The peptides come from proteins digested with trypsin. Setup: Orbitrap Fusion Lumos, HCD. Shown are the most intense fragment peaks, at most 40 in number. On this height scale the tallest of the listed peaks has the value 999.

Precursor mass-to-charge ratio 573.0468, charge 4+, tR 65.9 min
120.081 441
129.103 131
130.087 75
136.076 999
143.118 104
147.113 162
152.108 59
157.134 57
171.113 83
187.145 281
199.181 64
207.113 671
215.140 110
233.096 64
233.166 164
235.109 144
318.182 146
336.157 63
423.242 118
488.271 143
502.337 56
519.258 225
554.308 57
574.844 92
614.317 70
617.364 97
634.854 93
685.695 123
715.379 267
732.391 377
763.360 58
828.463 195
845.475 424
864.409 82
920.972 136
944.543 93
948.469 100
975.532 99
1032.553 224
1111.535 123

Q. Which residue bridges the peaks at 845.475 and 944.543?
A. Peak-to-peak difference 99.068; matches valine (V), residue mass 99.068.

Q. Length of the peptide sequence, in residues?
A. It has 19 residues.

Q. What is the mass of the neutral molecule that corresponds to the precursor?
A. 2288.158 Da; that is (m/z − 1.00728) times 4.

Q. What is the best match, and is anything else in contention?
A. AYTLFDKDVEYVIDDNKIK (prob. 99%)

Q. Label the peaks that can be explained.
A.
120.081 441 imm F
129.103 131 y1-H2O
130.087 75 y1-NH3
136.076 999 imm Y
143.118 104 none
147.113 162 y1
152.108 59 none
157.134 57 none
171.113 83 none
187.145 281 int(TL-CO)
199.181 64 none
207.113 671 a2
215.140 110 int(TL)
233.096 64 none
233.166 164 none
235.109 144 b2
318.182 146 none
336.157 63 b3
423.242 118 y7²⁺
488.271 143 none
502.337 56 y4
519.258 225 none
554.308 57 y9²⁺
574.844 92 none
614.317 70 y15³⁺
617.364 97 y5
634.854 93 none
685.695 123 y17³⁺
715.379 267 none
732.391 377 y6
763.360 58 none
828.463 195 none
845.475 424 y7
864.409 82 none
920.972 136 y15²⁺
944.543 93 y8
948.469 100 none
975.532 99 none
1032.553 224 none
1111.535 123 none

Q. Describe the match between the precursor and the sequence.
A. Error +0.2 ppm vs. calculated m/z 573.0467.

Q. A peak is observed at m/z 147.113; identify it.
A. Ion y1 is the peak at m/z 147.113: the last residue (K), charge 1+.

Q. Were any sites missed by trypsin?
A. Missed after K7 and K17; count 2.

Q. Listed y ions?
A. y1, y4, y5, y6, y7, y8, y9, y15 and y17.